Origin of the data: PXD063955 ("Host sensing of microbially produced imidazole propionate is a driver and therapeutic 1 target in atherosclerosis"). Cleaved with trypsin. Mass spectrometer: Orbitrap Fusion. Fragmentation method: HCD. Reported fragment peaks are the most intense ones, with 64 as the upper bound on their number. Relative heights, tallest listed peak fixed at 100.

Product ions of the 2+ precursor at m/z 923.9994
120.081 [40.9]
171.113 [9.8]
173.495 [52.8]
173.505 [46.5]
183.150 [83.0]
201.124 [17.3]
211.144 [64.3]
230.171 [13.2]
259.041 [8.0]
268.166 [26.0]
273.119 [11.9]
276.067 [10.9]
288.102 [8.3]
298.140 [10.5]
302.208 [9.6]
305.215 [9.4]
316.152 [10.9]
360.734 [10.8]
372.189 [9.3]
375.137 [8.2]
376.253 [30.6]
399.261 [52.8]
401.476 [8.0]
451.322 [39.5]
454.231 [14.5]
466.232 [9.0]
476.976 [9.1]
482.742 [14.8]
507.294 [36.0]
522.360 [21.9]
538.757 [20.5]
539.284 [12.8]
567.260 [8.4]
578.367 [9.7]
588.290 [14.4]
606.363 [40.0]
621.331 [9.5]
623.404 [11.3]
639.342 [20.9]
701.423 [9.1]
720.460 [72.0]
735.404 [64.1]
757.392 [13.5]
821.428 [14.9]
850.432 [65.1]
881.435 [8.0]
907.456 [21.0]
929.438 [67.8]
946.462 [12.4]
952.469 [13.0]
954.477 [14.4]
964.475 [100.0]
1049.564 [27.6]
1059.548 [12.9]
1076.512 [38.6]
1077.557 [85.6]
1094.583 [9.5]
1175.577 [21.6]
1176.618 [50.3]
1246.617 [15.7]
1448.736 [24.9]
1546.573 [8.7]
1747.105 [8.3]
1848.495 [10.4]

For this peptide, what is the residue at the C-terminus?
Leucine or isoleucine [L/I].

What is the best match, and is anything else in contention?
[TMTpro]-AMVEN[Deamidated]GGLVTGNPLGI
Chance of being right: 0.99

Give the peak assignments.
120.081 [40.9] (?)
171.113 [9.8] (y_2-H2O)
173.495 [52.8] (?)
173.505 [46.5] (?)
183.150 [83.0] (?)
201.124 [17.3] (?)
211.144 [64.3] (?)
230.171 [13.2] (?)
259.041 [8.0] (?)
268.166 [26.0] (int(PLG))
273.119 [11.9] (int(TGN))
276.067 [10.9] (?)
288.102 [8.3] (?)
298.140 [10.5] (?)
302.208 [9.6] (y_3)
305.215 [9.4] (cleaved tag)
316.152 [10.9] (?)
360.734 [10.8] (?)
372.189 [9.3] (int(VTGN))
375.137 [8.2] (?)
376.253 [30.6] (b_1)
399.261 [52.8] (y_4)
401.476 [8.0] (?)
451.322 [39.5] (?)
454.231 [14.5] (?)
466.232 [9.0] (?)
476.976 [9.1] (?)
482.742 [14.8] (?)
507.294 [36.0] (b_2)
522.360 [21.9] (?)
538.757 [20.5] (?)
539.284 [12.8] (?)
567.260 [8.4] (?)
578.367 [9.7] (a_3)
588.290 [14.4] (?)
606.363 [40.0] (b_3)
621.331 [9.5] (?)
623.404 [11.3] (?)
639.342 [20.9] (?)
701.423 [9.1] (?)
720.460 [72.0] (?)
735.404 [64.1] (b_4)
757.392 [13.5] (?)
821.428 [14.9] (?)
850.432 [65.1] (b_5)
881.435 [8.0] (?)
907.456 [21.0] (b_6)
929.438 [67.8] (?)
946.462 [12.4] (b_7-H2O)
952.469 [13.0] (?)
954.477 [14.4] (?)
964.475 [100.0] (b_7)
1049.564 [27.6] (a_8)
1059.548 [12.9] (b_8-H2O)
1076.512 [38.6] (?)
1077.557 [85.6] (b_8)
1094.583 [9.5] (y_12-H2O)
1175.577 [21.6] (?)
1176.618 [50.3] (b_9)
1246.617 [15.7] (?)
1448.736 [24.9] (b_12)
1546.573 [8.7] (?)
1747.105 [8.3] (?)
1848.495 [10.4] (?)

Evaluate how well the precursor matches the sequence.
Referenced to the computed m/z of 923.9988, the error is +0.6 ppm.